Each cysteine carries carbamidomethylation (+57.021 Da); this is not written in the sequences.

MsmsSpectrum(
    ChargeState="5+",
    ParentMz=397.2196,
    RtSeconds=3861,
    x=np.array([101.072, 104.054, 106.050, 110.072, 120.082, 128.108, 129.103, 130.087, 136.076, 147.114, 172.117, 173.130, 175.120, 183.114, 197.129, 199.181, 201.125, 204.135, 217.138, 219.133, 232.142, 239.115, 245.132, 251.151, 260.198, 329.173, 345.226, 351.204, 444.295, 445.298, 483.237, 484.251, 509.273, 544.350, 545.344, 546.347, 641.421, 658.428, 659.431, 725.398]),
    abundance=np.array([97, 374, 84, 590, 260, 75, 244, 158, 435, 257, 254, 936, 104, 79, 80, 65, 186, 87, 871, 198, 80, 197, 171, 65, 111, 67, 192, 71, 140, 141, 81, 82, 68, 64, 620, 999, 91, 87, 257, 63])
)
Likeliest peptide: SLLNNSHLLHQIQHEAK - high
Modified residues: none
Mass error: +6.2 ppm
Intensity explained: 30%
Backbone bonds with an ion: 4 of 16
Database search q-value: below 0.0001
From protein: Dihydrolipoyl dehydrogenase (LPD1, Q59RQ6)
Measured neutral mass: 1981.062 Da
Order taken from the database: S1-L2, L3-Q11, I12-Q13, H14-A16
Interpreted peaks:
173.13,a2
110.07,imm(H)
147.11,y1
129.10,y1-H2O
201.13,b2
130.09,y1-NH3
101.07,imm(Q)
484.25,y4
183.11,b2-H2O
725.40,y6

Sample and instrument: The origin of the sample is Candida albicans. Experimental condition: material: isolated mitochondria; extract: FASP trypsin digest. The proteins underwent trypsin digestion. Instrument: LTQ Orbitrap Elite (fragmentation by HCD).